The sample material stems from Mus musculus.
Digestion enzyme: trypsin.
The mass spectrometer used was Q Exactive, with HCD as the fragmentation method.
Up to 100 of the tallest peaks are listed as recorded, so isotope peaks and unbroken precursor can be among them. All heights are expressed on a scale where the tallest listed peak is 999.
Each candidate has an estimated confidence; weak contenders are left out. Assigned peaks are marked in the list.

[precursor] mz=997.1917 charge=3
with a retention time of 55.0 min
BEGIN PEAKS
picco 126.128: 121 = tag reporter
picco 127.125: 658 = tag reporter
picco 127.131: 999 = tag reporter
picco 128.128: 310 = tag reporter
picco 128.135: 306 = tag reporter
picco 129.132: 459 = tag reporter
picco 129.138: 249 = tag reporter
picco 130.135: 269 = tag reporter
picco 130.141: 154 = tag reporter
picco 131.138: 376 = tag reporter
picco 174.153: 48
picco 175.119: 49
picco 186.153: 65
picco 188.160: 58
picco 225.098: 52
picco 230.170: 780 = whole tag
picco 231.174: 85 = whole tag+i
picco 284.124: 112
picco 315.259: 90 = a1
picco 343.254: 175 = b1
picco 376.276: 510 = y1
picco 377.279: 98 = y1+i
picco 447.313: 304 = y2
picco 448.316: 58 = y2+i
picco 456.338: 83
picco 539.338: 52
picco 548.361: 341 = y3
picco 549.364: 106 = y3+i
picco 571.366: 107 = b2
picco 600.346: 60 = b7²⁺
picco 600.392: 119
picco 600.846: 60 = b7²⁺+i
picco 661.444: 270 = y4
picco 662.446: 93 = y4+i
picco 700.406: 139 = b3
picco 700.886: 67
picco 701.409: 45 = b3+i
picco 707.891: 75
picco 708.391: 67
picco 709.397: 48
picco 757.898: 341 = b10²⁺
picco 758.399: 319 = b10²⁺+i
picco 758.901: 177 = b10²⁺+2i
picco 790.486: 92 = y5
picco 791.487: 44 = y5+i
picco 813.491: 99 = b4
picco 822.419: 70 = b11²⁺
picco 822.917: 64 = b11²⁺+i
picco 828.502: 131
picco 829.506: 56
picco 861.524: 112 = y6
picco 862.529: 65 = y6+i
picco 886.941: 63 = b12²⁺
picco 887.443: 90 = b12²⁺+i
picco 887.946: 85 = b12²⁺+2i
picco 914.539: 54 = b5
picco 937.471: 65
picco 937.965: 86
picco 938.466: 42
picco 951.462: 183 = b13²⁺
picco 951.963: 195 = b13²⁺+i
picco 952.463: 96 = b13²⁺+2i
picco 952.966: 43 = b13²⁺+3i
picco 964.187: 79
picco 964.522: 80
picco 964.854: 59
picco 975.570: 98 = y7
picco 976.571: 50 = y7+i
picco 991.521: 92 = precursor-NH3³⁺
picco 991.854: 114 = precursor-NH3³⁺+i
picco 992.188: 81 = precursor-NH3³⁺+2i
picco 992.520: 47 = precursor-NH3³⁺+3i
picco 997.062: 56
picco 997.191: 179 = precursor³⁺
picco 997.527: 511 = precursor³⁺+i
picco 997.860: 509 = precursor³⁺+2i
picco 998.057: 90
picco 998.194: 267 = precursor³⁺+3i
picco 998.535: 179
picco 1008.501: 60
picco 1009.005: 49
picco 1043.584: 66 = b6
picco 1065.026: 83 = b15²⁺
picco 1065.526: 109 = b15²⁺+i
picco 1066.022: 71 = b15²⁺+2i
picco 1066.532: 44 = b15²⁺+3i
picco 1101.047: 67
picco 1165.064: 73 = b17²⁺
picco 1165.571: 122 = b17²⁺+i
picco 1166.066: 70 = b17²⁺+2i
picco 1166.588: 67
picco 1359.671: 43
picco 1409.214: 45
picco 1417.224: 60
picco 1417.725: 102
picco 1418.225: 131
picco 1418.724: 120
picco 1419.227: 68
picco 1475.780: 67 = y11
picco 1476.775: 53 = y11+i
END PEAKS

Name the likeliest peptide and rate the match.
(+229.16)-IK(+100.02)ELTERAEDEEEINAELTAK(+229.16) (90%)

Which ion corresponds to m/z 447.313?
That peak, m/z 447.313, is y2: the last 2 residues (AK), charge 1+.

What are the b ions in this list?
b1, b2, b3, b4, b5, b6, b7, b10, b11, b12, b13, b15 and b17.

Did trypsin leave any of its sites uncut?
After R7; 1 in total.

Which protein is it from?
Myosin-4 (Myh4, Q5SX39), residues 923 to 943.